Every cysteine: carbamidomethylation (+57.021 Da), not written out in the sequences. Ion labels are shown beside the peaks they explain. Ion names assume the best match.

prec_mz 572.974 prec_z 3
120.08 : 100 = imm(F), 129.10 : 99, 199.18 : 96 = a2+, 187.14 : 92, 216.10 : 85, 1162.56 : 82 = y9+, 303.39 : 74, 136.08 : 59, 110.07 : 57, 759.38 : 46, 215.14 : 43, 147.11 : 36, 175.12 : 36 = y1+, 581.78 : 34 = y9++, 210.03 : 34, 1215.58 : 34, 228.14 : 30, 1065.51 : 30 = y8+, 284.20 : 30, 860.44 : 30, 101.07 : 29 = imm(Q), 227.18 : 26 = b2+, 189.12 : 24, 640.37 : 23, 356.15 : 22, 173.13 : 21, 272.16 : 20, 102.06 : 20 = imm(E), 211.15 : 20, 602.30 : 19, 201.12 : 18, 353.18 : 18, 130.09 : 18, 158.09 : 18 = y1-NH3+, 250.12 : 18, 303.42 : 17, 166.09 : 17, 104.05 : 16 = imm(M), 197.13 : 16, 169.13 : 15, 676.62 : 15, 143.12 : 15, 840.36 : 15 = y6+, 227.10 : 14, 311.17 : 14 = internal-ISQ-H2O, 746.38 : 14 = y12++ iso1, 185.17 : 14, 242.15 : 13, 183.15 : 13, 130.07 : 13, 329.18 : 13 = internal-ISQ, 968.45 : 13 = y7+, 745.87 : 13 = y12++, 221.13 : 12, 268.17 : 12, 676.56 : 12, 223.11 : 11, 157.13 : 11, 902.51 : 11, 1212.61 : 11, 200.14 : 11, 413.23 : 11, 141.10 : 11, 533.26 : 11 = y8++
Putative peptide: LISQIPPKEEEMFR
Posterior probability: 0.90
Could also be: n/a
Molecular formula: C77H125N19O23S | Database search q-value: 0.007 | Protein: Proline dehydrogenase 1, mitochondrial (slgA, Q04499) | Species: Drosophila melanogaster | Observed mass: 1715.900 Da

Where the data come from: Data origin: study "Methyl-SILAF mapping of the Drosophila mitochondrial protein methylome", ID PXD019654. Sample species: Drosophila melanogaster. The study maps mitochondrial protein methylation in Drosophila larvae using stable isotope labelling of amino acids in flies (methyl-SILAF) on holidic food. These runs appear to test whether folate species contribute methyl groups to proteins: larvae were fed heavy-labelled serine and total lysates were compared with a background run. The protease here was trypsin. Fragmented using HCD.